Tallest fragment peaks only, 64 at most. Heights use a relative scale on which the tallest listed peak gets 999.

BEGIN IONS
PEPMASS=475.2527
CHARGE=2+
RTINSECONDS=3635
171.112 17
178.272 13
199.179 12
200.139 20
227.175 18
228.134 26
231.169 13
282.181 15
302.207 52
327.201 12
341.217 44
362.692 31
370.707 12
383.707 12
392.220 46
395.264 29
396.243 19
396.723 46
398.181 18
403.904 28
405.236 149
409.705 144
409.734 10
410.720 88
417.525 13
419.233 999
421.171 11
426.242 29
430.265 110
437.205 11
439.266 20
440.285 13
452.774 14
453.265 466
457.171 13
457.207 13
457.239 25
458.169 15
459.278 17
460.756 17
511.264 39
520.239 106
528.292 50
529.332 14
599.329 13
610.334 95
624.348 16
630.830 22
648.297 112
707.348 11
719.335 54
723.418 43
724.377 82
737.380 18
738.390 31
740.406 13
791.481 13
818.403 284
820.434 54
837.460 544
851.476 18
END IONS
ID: AYADVQAVL
Confidence: 99%
Competing matches: none
Chemical formula: C43H68N10O14 | Intensity explained: 18% | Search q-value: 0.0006 | Protein: Suppressor of tumorigenicity 7 protein (ST7, Q9NRC1) | Precursor neutral mass: 948.491 Da | Order taken from the database: A1-D4
Assignments:
m/z 231.169: y2
m/z 302.207: y3
m/z 430.265: y4
m/z 529.332: y5
m/z 421.171: b4
m/z 520.239: b5
m/z 648.297: b6
m/z 719.335: b7
m/z 818.403: b8

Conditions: The sample was taken from Homo sapiens. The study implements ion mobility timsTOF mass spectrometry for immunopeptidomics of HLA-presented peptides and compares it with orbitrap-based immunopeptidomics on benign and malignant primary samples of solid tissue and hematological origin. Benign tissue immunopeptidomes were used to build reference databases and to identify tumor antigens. Sample details: extract: HLA ligand immunoaffinity purification; method: Orbitrap Fusion Lumos DDA. Digestion enzyme: none used. Fragmentation method: CID.